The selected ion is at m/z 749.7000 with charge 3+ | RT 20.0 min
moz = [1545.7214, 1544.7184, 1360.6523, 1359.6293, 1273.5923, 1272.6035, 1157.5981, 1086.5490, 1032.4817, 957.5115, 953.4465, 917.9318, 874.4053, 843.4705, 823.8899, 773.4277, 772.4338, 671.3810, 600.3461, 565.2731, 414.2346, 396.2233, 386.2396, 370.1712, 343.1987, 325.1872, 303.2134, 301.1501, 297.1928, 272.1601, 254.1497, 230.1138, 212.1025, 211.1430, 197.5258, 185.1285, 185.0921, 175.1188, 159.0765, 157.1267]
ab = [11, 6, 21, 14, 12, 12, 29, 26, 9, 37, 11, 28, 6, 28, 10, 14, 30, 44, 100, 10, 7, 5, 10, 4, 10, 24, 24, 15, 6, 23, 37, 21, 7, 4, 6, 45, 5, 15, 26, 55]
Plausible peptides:
1) ALSAASTTGGASDAENATAPAEKR (99%)
Molecular formula: C90H151N29O38; Share of listed intensity explained: 73%; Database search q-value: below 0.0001; Protein match: calcium/calmodulin-dependent protein kinase (SMACR_04619, A0A8S9A796); Position in protein: 346-369; Species: Sordaria macrospora; Order not fixed by the main ion series: A1-L2, S6-T8, G9-A11, P20-E22
Annotation: {"y5+": 600.3461, "b2+": 185.1285, "y6+": 671.3810, "y9+": 957.5115, "b3-H2O+": 254.1497, "y7+": 772.4338, "y11+": 1157.5981, "y8+": 843.4705, "y10+": 1086.5490, "SA internal": 159.0765, "b4-H2O+": 325.1872, "y2+": 303.2134, "b3+": 272.1601, "SAA internal": 230.1138, "y1+": 175.1188, "y13+": 1359.6293, "y12+": 1272.6035, "y16+ iso1": 1545.7214, "a5+": 386.2396, "b4+": 343.1987, "b5+": 414.2346, "SAA-H2O internal": 212.1025, "y16+": 1544.7184, "b5-H2O+": 396.2233}

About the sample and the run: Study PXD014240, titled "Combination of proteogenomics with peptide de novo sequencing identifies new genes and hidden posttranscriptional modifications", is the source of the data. Species of origin: Sordaria macrospora. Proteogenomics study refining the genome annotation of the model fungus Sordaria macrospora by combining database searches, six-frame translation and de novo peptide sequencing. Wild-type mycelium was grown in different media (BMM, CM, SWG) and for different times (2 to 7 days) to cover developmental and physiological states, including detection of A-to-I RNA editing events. Recorded for this sample: strain: R19027 (wild type); genotype: wild type; genome: PRJNA391581; material: mycelium; time: 7 days; medium: BMM liquid medium; method: trypsin digestion, pH 8. The proteins had been digested by trypsin.